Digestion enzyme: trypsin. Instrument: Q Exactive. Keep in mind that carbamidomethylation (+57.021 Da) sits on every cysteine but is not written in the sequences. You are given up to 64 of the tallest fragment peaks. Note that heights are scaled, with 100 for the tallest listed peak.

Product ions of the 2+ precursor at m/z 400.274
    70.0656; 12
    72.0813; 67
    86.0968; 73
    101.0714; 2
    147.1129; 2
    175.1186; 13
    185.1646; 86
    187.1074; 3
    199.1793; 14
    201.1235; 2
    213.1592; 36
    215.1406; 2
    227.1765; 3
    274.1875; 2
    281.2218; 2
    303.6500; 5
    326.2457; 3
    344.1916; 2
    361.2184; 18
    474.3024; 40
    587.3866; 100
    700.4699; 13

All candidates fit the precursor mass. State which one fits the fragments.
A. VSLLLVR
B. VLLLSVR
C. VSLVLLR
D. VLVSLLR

VLLLSVR, labeled B. Matches (b and y ions) = 4 for A, 8 for B, 3 for C and 4 for D.

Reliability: 99%
Peak identities:
* 72.0813 = V immonium
* 86.0968 = L/I immonium
* 175.1186 = y1
* 185.1646 = a2
* 187.1074 = internal SV
* 199.1793 = internal LL-CO
* 201.1235 = internal LS
* 213.1592 = b2
* 227.1765 = internal LL
* 274.1875 = y2
* 326.2457 = b3
* 344.1916 = y3-NH3
* 361.2184 = y3
* 474.3024 = y4
* 587.3866 = y5
* 700.4699 = y6